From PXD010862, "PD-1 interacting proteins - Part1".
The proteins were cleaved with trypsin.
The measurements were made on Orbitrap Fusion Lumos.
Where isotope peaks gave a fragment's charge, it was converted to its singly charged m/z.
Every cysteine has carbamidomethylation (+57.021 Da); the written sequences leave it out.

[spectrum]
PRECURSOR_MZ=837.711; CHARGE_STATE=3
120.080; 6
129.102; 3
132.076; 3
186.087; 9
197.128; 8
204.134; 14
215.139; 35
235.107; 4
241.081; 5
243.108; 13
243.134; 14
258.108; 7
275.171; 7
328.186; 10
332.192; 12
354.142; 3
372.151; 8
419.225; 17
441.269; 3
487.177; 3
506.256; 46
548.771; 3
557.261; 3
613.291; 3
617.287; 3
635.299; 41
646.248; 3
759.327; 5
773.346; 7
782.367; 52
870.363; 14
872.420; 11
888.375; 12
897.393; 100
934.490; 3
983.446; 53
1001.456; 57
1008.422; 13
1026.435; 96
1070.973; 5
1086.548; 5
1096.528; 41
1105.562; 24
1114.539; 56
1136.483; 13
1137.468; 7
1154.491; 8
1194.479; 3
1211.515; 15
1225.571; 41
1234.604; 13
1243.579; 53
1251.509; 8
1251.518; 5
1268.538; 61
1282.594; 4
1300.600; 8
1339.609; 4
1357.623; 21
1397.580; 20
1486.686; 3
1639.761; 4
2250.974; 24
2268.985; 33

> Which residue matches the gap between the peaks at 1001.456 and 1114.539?
The match is leucine or isoleucine (L/I): gap 113.083, residue mass 113.084.

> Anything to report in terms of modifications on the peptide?
Yes, list deamidation on N7.

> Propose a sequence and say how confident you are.
EIETYHN[Deamidated]LLEGGQEDFESSGAGK
Match probability: 0.99

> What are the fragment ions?
204.13 y2
275.17 y3
332.19 y4
419.23 y5
506.26 y6
635.30 y7
782.37 y8
897.39 y9
1026.44 y10
1154.49 y11
1211.52 y12
1268.54 y13
1397.58 y14
2268.99 y21
243.13 b2
773.35 b6
888.38 b7
1001.46 b8
1114.54 b9
1243.58 b10
1300.60 b11
1357.62 b12
129.10 y1-18
617.29 y7-18
1008.42 y10-18
1136.48 y11-18
1137.47 y11-17
1194.48 y12-17
1251.51 y13-17
2250.97 y21-18
870.36 b7-18
983.45 b8-18
1096.53 b9-18
548.77 b9-18(2+)
1225.57 b10-18
613.29 b10-18(2+)
1282.59 b11-18
1339.61 b12-18
215.14 a2
1086.55 a9
186.09 internal-GQ
243.11 internal-GGQ
258.11 internal-QE
372.15 internal-EGGQ
120.08 imm F

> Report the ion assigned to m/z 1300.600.
It is b11 at m/z 1300.600: the first 11 residues (EIETYHNLLEG), charge 1+.